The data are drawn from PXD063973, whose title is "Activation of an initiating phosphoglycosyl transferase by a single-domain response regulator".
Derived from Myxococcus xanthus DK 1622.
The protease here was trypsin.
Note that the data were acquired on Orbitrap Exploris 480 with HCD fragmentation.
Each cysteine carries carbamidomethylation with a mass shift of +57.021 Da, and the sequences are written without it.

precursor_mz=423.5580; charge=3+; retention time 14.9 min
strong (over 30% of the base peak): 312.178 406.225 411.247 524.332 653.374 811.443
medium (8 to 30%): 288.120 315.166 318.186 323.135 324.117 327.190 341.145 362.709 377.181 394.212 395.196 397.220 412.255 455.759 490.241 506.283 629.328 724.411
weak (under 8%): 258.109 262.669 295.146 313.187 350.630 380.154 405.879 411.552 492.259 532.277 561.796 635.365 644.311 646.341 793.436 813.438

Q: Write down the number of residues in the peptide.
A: Its length is 11 residues.

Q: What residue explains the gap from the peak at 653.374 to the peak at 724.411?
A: It works out to 71.037, which fits alanine (A) (residue mass 71.037).

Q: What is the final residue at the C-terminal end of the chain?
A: That is arginine (R).

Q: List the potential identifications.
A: EQTVSAELVHR (0.99)

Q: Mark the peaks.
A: 312.178: y(2) | 411.247: y(3) | 524.332: y(4) | 262.669: y(4)++ | 653.374: y(5) | 327.190: y(5)++ | 724.411: y(6) | 362.709: y(6)++ | 811.443: y(7) | 406.225: y(7)++ | 455.759: y(8)++ | 506.283: y(9)++ | 258.109: b(2) | 635.365: y(5)-H2O | 318.186: y(5)-H2O++ | 793.436: y(7)-H2O | 397.220: y(7)-H2O++ | 561.796: y(10)-NH3++ | 341.145: b(3)-H2O | 288.120: internal SAE

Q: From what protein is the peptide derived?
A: General secretion pathway protein A (MXAN_5765, Q1D0C1), residues 253 to 263.

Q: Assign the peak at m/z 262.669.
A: It is y(4)++ at m/z 262.669: the last 4 residues (LVHR), charge 2+.

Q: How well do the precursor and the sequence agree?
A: Against the calculated m/z of 423.5580, the error is +0.1 ppm.

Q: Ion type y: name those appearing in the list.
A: y2, y3, y4, y5, y6, y7, y8 and y9.